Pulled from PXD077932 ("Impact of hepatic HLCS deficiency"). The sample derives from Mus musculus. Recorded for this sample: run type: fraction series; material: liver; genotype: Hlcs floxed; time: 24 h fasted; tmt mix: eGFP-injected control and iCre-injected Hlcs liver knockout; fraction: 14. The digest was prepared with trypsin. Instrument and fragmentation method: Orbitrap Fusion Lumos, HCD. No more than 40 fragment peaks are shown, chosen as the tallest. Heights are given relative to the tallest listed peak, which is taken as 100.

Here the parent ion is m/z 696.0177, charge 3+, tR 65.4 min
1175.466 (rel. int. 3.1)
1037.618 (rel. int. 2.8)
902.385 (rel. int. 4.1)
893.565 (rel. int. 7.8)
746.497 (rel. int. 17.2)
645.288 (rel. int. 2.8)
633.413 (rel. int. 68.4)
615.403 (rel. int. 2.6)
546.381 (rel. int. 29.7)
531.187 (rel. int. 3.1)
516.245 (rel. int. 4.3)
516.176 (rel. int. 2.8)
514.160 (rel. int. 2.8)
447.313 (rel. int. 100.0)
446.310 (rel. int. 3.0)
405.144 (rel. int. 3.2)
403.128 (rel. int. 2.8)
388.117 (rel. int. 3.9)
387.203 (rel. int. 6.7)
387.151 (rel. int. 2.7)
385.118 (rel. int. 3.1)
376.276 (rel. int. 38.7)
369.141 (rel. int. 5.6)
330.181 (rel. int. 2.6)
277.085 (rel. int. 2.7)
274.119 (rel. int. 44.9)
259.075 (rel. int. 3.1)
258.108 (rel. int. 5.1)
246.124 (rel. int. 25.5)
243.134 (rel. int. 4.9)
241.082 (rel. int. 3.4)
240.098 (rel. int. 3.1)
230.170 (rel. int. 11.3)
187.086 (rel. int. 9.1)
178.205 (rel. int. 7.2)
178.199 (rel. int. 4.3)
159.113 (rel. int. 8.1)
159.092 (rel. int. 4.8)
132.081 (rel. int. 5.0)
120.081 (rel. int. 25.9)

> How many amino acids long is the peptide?
16 residues long.

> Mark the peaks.
- 376.276: y1
- 447.313: y2
- 546.381: y3
- 633.413: y4
- 746.497: y5
- 893.565: y6
- 1037.618: y8
- 274.119: b2
- 387.203: b3
- 516.245: b4
- 645.288: b5
- 902.385: b7
- 615.403: y4-H2O
- 1175.466: b10-H2O
- 246.124: a2
- 240.098: int(EQ-H2O)
- 243.134: int(IE)
- 258.108: int(EQ)
- 259.075: int(EM(ox)-H2O)
- 277.085: int(EM(ox))
- 369.141: int(EEQ-H2O)
- 387.151: int(EEQ)
- 405.144: int(QEM(ox))
- 120.081: Imm-F
- 159.092: Imm-W
- 230.170: whole tag

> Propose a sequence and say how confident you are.
SWIEEQEM(ox)GSFLSVAK(tmt) [near certain]